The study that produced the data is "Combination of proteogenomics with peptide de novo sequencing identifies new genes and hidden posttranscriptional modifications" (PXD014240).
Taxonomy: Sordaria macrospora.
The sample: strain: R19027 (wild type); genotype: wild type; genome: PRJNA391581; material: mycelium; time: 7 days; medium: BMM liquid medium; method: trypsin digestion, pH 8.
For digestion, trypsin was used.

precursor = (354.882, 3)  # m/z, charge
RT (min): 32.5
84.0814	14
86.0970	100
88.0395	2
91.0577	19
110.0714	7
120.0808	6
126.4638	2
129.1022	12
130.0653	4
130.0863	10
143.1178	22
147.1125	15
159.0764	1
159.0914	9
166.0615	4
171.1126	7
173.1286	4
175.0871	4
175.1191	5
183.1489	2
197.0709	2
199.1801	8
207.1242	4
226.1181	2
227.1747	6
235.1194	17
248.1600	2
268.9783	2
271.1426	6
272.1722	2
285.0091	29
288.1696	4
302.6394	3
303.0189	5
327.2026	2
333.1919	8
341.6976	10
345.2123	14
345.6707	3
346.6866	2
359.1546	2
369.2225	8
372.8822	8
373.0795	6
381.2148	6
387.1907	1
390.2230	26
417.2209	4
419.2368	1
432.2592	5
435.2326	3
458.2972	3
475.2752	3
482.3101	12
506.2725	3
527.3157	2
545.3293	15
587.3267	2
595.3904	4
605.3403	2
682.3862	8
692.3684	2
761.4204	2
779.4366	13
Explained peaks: {"y1 +K": 147.1125, "y2 +T": 248.1600, "y3 +P": 345.2123, "y4 +L": 458.2972, "y5 +S": 545.3293, "y6 +H": 682.3862, "y6(2+)": 341.6976, "y7 +P": 779.4366, "y7(2+)": 390.2230, "y9(2+) +GL": 475.2752, "b2 +LG": 171.1126, "b6": 605.3403, "y1-H2O": 129.1022, "y1-NH3": 130.0863, "y3-H2O": 327.2026, "y5-H2O": 527.3157, "y7-H2O(2+)": 381.2148, "b6-H2O": 587.3267, "a2": 143.1178, "int. PH-CO": 207.1242, "int. PH": 235.1194, "int. LPHS": 435.2326, "K-NH3 immonium": 84.0814, "L/I immonium": 86.0970, "H immonium": 110.0714}
Top hit: LGLPHSLPTK
Confidence: very high, 99%
Calculated mass: 1061.6233 Da
Intensity explained: 61%
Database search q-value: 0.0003
Species: Sordaria macrospora
Specificity: one end was not made by the enzyme